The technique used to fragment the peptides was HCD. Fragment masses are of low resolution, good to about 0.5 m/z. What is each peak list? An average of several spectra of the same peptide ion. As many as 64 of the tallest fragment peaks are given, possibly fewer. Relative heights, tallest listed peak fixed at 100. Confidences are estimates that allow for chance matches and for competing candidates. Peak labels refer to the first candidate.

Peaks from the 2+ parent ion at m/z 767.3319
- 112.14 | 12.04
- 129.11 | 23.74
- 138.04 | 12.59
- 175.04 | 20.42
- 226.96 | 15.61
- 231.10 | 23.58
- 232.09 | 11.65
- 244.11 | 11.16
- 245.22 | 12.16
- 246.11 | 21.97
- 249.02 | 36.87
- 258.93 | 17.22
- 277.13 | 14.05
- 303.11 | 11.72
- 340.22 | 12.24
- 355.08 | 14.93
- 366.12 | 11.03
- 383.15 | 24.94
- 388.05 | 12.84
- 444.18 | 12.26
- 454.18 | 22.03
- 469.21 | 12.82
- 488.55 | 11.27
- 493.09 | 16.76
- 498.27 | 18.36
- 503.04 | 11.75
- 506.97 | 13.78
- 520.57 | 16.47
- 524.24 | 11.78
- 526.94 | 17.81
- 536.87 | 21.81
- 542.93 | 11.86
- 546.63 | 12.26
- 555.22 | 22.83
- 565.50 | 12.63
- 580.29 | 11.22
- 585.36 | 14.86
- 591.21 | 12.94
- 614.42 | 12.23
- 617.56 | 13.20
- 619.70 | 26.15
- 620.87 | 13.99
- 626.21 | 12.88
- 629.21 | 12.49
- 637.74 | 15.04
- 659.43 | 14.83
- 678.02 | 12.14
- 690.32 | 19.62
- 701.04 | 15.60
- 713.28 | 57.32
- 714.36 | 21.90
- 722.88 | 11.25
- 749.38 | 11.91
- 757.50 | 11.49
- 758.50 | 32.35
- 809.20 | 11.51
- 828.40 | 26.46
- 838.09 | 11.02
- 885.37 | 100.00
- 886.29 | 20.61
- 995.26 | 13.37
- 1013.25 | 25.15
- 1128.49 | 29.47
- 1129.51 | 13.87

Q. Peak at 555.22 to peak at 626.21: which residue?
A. The gap amounts to 70.99; the matching residue is alanine (A) at residue mass 71.04.

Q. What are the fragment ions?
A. 175.04 -> y1+ +R; 246.11 -> y2+ +A; 383.15 -> y3+ +H; 454.18 -> y4+ +A; 555.22 -> y5+ +T; 626.21 -> y6+ +A; 713.28 -> y7+ +S; 828.40 -> y8+ +D; 885.37 -> y9+ +G; 1128.49 -> y11+ +DQ; 629.21 -> y12++ +E; 277.13 -> b2+ +EF; 366.12 -> y3-NH3+; 388.05 -> b3-H2O+; 503.04 -> b4-H2O+; 249.02 -> a2+; 493.09 -> a4+; 758.50 -> precursor-H2O++; 714.36 -> y7+ 13C; 886.29 -> y9+ 13C; 1129.51 -> y11+ 13C

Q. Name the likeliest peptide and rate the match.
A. EFEDQGDSATAHAR (confident)

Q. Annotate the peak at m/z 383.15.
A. At m/z 383.15 the ion is y3+, which denotes the last 3 residues (HAR), charge 1+.